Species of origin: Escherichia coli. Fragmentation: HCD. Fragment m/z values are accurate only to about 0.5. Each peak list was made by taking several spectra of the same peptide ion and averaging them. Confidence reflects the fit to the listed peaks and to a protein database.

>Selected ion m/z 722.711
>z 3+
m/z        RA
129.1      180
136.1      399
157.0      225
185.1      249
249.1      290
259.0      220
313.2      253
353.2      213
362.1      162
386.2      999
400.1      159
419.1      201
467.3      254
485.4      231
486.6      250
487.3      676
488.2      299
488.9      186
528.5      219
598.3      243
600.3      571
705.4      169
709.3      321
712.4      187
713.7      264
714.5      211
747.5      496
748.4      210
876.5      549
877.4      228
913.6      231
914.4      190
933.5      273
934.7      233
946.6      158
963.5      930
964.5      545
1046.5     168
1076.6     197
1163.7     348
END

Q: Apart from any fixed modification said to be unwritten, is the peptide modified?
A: Modifications to report: none.

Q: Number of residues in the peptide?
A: It has 21 residues.

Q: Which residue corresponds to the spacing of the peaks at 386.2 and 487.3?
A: The distance between the peaks is 101.1, which fits the residue mass of threonine (T), 101.0.

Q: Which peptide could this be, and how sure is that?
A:
- AIQTALGGYQSISEFITPGGR, 99%

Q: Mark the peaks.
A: imm Y = 136.1, b2 = 185.1, b3 = 313.2, y4 = 386.2, b5-H2O = 467.3, b5 = 485.4, y5 = 487.3, y5 isotope = 488.2, b6 = 598.3, y6 = 600.3, b8 = 712.4, y7 = 747.5, y7 isotope = 748.4, y8 = 876.5, y8 isotope = 877.4, y9-NH3 = 946.6, y9 = 963.5, y9 isotope = 964.5, y10 = 1076.6, y11 = 1163.7

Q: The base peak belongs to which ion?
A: Peak at m/z 386.2, assigned y4: the last 4 residues (PGGR), charge 1+.

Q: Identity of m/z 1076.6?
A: The peak at m/z 1076.6 is y10: the last 10 residues (ISEFITPGGR), charge 1+.

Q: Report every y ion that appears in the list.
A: y4, y5, y6, y7, y8, y9, y10 and y11.